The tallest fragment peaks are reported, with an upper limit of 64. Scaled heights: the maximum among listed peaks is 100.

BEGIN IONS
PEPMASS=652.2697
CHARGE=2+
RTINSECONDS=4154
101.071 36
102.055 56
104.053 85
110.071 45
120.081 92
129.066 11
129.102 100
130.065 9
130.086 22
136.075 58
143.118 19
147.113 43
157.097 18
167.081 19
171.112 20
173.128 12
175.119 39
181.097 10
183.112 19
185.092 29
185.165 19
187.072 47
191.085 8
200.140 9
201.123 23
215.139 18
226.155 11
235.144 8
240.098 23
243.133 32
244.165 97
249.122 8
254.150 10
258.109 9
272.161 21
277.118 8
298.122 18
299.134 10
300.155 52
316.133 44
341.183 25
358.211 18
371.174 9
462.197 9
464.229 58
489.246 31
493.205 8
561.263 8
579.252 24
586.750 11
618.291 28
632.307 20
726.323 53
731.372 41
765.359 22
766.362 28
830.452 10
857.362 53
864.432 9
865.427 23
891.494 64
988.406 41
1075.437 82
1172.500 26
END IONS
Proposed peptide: MPSMMFDSMAR
ID confidence: 99%
Alternatives: nothing close
Precursor mass error: +1.5 ppm
Intensity explained: 33%
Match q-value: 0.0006
Protein's organism: Dreissena polymorpha
Precursor neutral mass: 1302.525 Da
Residues the ladder does not order: S8-A10
Fragment annotation:
y1: 175.119
y4: 464.229
y5: 579.252
y6: 726.323
y7: 857.362
y8: 988.406
y9: 1075.437
y10: 1172.500
y10++: 586.750
b3: 316.133
b3-H2O: 298.122
Imm-M: 104.053
Imm-F: 120.081

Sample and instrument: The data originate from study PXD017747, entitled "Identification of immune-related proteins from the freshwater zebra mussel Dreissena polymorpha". Biological source: Dreissena polymorpha. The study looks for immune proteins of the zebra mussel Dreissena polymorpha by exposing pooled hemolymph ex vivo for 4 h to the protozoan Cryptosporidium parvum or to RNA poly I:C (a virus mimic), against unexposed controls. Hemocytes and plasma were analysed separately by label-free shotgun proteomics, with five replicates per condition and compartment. The protease used was trypsin. Source instrument: Q Exactive HF.